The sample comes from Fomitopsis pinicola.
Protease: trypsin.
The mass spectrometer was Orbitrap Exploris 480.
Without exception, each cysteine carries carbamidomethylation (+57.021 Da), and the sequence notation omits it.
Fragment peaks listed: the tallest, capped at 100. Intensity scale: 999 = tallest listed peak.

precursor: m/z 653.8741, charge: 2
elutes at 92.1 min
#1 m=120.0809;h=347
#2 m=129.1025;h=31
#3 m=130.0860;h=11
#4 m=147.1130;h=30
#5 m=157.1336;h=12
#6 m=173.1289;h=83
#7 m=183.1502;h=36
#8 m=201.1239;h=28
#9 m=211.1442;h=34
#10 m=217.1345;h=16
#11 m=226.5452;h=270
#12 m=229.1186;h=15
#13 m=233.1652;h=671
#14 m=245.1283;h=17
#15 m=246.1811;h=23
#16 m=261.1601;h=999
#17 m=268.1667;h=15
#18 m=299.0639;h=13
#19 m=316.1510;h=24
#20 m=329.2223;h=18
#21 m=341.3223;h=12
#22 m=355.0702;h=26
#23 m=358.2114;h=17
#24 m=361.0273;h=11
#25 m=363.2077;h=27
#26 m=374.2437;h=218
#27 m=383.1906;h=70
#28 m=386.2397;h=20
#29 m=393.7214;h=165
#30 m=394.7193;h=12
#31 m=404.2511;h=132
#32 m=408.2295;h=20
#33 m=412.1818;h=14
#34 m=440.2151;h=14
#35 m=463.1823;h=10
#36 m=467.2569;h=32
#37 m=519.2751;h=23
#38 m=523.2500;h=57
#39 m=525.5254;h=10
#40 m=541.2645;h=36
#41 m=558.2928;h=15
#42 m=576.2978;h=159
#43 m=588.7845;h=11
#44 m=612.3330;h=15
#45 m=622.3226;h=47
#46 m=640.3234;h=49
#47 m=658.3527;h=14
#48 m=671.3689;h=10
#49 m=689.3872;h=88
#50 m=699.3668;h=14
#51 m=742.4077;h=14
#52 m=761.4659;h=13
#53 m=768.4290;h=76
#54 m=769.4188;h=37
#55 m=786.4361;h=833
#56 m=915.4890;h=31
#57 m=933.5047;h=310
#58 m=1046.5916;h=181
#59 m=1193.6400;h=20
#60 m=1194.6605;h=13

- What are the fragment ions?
  - 120.08: immonium F
- 129.10: y1-H2O
- 130.09: y1-NH3
- 147.11: y1
- 173.13: TV-CO internal
- 183.15: PL-CO internal
- 201.12: TV internal
- 211.14: PL internal
- 217.13: FP-CO internal
- 233.17: a2
- 245.13: FP internal
- 246.18: y2
- 261.16: b2
- 268.17: PLG internal
- 329.22: y3-H2O
- 358.21: LFP internal
- 374.24: b3
- 383.19: PLGD internal
- 386.24: y4-H2O
- 393.72: y8 2+
- 404.25: y4
- 408.23: FLF internal
- 440.22: PLGDG internal
- 467.26: y9 2+
- 519.28: y5
- 541.26: PLGDGT internal
- 558.29: y6-H2O
- 576.30: y6
- 671.37: y7-H2O
- 689.39: y7
- 768.43: y8-H2O
- 786.44: y8
- 915.49: y9-H2O
- 933.50: y9
- 1046.59: y10

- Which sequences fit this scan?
  - LFLFPLGDGTVK	confident

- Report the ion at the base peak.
  The signal at m/z 261.1601 corresponds to b2, namely the first 2 residues (LF), charge 1+.

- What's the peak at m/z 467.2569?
  Ion: y9 2+. m/z: 467.2569. Corresponds to the last 9 residues (FPLGDGTVK), charge 2+.